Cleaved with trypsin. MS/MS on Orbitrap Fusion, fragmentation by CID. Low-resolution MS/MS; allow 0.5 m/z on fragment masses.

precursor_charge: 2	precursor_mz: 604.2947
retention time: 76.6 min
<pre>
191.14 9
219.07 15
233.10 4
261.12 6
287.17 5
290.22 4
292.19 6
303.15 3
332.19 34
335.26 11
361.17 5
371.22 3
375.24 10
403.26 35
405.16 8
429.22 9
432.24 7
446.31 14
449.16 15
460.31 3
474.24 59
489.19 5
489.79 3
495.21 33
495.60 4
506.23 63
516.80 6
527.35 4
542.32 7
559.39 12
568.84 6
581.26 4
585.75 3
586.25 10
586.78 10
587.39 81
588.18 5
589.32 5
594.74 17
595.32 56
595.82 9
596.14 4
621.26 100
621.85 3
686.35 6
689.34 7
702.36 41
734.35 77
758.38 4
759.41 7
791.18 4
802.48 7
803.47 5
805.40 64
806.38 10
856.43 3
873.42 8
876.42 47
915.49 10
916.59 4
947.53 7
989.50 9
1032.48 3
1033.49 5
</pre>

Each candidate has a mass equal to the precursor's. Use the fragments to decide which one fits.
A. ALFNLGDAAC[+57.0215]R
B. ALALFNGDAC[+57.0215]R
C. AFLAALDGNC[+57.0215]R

Option C, AFLAALDGNC[+57.0215]R.

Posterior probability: 99%
Explained peaks: 621.26 -> y(5) | 587.39 -> b(6) | 734.35 -> y(6) | 805.40 -> y(7) | 506.23 -> y(4) | 474.24 -> b(5) | 595.32 -> precursor-H2O^2+ | 876.42 -> y(8) | 702.36 -> b(7) | 403.26 -> b(4) | 332.19 -> b(3) | 495.21 -> y(9)^2+ | 219.07 -> b(2) | 449.16 -> y(3) | 446.31 -> a(5) | 559.39 -> a(6) | 335.26 -> y(2) | 375.24 -> a(4) | 806.38 -> y(7) iso1 | 989.50 -> y(9) | 191.14 -> a(2) | 873.42 -> b(9) | 432.24 -> y(3)-NH3 | 759.41 -> b(8) | 568.84 -> y(10)^2+ | 489.19 -> y(4)-NH3 | 1033.49 -> b(10) | 856.43 -> b(9)-NH3